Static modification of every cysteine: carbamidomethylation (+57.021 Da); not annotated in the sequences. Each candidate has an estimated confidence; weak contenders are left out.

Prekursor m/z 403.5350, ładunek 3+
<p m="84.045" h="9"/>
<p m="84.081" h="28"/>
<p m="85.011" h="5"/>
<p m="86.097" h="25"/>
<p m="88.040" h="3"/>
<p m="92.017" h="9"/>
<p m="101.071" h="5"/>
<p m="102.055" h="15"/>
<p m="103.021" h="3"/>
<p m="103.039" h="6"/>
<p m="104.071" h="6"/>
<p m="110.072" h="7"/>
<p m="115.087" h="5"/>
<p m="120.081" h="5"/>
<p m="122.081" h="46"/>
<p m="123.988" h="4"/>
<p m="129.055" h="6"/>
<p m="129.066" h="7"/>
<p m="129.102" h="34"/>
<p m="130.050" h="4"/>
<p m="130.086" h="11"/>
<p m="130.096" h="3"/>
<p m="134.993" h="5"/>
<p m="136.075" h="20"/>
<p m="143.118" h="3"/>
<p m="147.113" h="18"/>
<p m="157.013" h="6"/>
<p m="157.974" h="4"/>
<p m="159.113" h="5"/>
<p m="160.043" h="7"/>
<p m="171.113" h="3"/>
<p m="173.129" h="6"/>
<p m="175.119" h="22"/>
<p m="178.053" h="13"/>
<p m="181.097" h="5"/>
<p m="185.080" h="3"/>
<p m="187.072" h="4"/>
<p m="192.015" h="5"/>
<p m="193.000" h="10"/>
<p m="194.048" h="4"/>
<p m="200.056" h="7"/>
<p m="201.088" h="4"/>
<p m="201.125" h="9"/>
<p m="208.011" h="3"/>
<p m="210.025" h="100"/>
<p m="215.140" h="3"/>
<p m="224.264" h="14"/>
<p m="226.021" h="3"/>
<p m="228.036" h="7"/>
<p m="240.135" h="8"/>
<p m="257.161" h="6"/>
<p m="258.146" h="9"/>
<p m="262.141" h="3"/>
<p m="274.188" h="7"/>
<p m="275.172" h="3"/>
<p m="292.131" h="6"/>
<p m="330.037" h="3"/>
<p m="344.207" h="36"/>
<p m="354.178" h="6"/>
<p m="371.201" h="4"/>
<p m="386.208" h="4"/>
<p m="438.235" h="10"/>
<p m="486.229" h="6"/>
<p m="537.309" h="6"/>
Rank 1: KGANDGEVYQK
Confidence in the match: 0.99
Runners-up: n/a
Theoretical neutral mass: 1207.5833 Da | Protein match: Proteasome subunit alpha type-3 (PRE9, P23638) | Residues: 218-228 | Organism: Saccharomyces cerevisiae | Order not fixed by the main ion series: K1-A3, G6-E7
Ion assignments:
84.045: imm. E-H2O
84.081: imm. K-NH3
88.040: imm. D
101.071: imm. Q
102.055: imm. E
129.102: y1-H2O
130.086: y1-NH3
136.075: imm. Y
147.113: y1
240.135: b3-NH3
257.161: b3
258.146: y2-NH3
275.172: y2
354.178: b4-NH3
371.201: b4
438.235: y3
486.229: b5
537.309: y4

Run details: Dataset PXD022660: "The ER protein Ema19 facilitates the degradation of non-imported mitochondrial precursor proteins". The study covers Chlamydomonas reinhardtii and Saccharomyces cerevisiae. Sample details: material: cell lysate; medium: full medium with 2% glucose; extract: GFP-Trap co-immunoprecipitation, on-bead tryptic digest. The proteins were cleaved with trypsin. These spectra were measured on Q Exactive HF. Peaks come from MaxQuant's processed lists, in which most multiply charged fragments are given as 1+.